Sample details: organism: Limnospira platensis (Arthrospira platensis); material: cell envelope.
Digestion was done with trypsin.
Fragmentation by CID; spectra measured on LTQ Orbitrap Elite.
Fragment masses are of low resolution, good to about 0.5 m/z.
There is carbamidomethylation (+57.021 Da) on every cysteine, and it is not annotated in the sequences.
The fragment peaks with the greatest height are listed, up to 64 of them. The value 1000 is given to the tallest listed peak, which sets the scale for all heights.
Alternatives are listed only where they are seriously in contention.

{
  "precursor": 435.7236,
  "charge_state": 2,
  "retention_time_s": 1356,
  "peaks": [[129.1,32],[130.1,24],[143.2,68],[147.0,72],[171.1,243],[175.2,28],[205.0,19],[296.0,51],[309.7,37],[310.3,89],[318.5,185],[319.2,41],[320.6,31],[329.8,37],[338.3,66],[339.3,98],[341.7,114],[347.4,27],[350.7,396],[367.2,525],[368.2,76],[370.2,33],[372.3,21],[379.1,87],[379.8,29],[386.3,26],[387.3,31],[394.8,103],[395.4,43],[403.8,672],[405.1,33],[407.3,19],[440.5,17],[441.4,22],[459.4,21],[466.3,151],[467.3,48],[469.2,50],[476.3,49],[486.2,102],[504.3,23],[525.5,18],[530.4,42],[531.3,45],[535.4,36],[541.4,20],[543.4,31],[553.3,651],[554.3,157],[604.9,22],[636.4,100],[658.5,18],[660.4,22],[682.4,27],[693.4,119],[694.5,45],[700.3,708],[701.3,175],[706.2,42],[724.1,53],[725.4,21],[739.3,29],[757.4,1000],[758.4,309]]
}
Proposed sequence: LGM[Oxidation]SVGYK (99%)
Modified residues: oxidation on M3; Chemical formula: C38H63N9O12S; Precursor error: +1.1 ppm; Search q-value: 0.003; Precursor neutral mass: 869.433 Da; Residues the ladder does not order: none
Fragment annotation: y7 at 757.4, y6 at 700.3, y5 at 553.3, y3 at 367.2, y6++ at 350.7, y7 isotope at 758.4, b2 at 171.1, y6 isotope at 701.3, y5 isotope at 554.3, y4 at 466.3, y6-H2O++ at 341.7, b5-H2O at 486.2, y2 at 310.3, y7++ at 379.1, y3 isotope at 368.2, y1 at 147.0, a2 at 143.2, a5 at 476.3, y4 isotope at 467.3, b7-H2O at 706.2, y5-H2O at 535.4, y1-H2O at 129.1, y7-H2O at 739.3, y6-H2O at 682.4, b5 at 504.3